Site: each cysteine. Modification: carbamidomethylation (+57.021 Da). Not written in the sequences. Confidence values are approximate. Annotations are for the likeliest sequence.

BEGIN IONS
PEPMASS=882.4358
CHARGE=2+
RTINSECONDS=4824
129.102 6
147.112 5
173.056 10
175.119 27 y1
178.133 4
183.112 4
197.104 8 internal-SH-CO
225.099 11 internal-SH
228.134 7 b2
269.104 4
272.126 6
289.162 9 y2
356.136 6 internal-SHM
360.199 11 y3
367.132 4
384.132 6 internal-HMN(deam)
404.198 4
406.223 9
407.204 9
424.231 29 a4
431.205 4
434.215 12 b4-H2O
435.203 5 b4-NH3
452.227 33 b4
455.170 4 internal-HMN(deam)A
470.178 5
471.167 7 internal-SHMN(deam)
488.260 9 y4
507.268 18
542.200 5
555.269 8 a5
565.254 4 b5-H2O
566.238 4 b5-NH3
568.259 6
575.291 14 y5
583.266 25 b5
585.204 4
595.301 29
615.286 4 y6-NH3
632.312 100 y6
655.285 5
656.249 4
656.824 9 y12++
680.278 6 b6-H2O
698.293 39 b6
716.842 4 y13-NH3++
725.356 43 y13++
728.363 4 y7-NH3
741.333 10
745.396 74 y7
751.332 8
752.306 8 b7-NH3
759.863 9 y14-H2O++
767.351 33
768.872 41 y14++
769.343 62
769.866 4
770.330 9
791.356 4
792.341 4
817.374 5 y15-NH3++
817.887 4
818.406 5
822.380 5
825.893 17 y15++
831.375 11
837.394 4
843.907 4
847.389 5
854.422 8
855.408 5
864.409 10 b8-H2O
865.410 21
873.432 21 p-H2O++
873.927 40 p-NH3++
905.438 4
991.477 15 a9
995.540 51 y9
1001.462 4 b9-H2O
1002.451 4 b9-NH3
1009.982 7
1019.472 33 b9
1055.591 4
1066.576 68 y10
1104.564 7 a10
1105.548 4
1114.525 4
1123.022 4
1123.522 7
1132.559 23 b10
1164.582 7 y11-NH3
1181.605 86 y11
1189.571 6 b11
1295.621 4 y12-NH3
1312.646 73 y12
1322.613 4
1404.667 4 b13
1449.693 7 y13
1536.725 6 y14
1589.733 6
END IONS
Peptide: LNSHMN(deam)ALHLGSQANR [0.99]
PTMs: deamidation on N6
Error: +2.1 ppm
Intensity explained: 73%
Bonds covered: 14 of 15
Taxon: Homo sapiens
Observed mass: 1762.857 Da
Order not fixed by the main ion series: L8-H9

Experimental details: In terms of species, the sample is from Homo sapiens. Experimental condition: material: high-grade serous ovarian tumour tissue; clinical group: high-grade serous ovarian cancer. The peptides come from proteins digested with trypsin. For these spectra the fragmentation method was HCD.